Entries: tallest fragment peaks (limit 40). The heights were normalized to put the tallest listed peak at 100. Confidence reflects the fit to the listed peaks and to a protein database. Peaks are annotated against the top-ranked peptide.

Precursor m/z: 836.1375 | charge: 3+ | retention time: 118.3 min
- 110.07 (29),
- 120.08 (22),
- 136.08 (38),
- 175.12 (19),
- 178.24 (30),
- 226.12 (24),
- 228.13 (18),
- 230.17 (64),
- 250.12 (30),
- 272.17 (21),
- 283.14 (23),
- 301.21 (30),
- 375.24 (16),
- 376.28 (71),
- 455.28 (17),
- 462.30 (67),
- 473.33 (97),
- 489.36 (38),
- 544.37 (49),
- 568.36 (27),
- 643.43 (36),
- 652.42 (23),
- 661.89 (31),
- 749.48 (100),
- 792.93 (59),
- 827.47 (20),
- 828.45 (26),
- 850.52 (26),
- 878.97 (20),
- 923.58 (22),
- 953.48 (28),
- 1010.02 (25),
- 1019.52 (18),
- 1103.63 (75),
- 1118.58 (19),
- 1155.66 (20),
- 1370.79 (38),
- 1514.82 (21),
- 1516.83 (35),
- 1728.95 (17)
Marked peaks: 110.07 [immonium H]; 136.08 [immonium Y]; 226.12 [b3-H2O]; 230.17 [whole tag]; 376.28 [y1]; 473.33 [y2]; 544.37 [y3]; 643.43 [y4]; 1019.52 [b10]
Proposed peptide: ATAPQLHSNVVNYVQQIVAPK[+229.1629] [0.90]
Modified residues: a TMT 6/10/11-plex tag on K21 | Molecular formula: C110[13C]4H185N30[15N]O32 | Calculated monoisotopic mass: 2505.3906 Da | Precursor error: +0.0 ppm | Intensity explained: 31% | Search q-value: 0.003
Likely co-fragmented peptide: [+229.1629]-VIRPLDQPSSFDATPYIK[+229.1629] (3+, m/z 835.81): 489.36 [y2]; 652.42 [y3]; 749.48 [y4]; 850.52 [y5]; 923.58 [b6]

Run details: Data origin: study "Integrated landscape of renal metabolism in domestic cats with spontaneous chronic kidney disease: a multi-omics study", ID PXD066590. Sample origin: Felis catus. Sample details: material: kidney medulla. The proteins underwent trypsin digestion. The instrument in this experiment was Orbitrap Fusion Lumos.